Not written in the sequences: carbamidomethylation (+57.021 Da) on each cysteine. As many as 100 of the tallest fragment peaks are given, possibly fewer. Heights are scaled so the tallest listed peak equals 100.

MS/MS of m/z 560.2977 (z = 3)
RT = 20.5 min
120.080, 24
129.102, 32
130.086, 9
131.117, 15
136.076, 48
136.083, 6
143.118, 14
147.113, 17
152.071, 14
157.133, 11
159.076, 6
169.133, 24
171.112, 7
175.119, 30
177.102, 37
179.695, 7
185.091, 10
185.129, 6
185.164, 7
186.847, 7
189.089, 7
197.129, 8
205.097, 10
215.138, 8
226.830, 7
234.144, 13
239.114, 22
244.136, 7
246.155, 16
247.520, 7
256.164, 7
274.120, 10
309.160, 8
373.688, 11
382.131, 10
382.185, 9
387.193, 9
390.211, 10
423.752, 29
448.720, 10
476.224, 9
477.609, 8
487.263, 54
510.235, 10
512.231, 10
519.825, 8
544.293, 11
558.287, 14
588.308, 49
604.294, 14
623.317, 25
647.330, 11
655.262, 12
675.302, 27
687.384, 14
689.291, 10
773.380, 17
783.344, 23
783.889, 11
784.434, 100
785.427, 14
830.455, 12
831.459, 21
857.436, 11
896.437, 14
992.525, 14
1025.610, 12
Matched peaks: {"y1 +R": 175.119, "y2 +A": 246.155, "y4 +SG": 390.211, "y5 +P": 487.263, "y5(2+)": 244.136, "y6 +T": 588.308, "y7 +V": 687.384, "y8 +P": 784.434, "y10 +KI": 1025.610, "b2 +LC": 274.120}
Sequences that fit:
#1 LCNEHKIPVTPSGAR [0.99]
Chemical formula: C71H119N23O22S; Cleavages seen: 9 of 14; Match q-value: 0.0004; Species: Anaerostipes caccae; Residues whose order the peaks leave open: L1-C2, N3-H5, K6-I7, S12-G13

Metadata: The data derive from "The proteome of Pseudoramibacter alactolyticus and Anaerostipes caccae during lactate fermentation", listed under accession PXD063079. The study's record names Anaerostipes caccae and Pseudoramibacter alactolyticus. The sample: material: cells; time: mid-exponential phase. Cleavage enzyme: trypsin. Spectra were acquired by HCD fragmentation; the instrument was Q Exactive.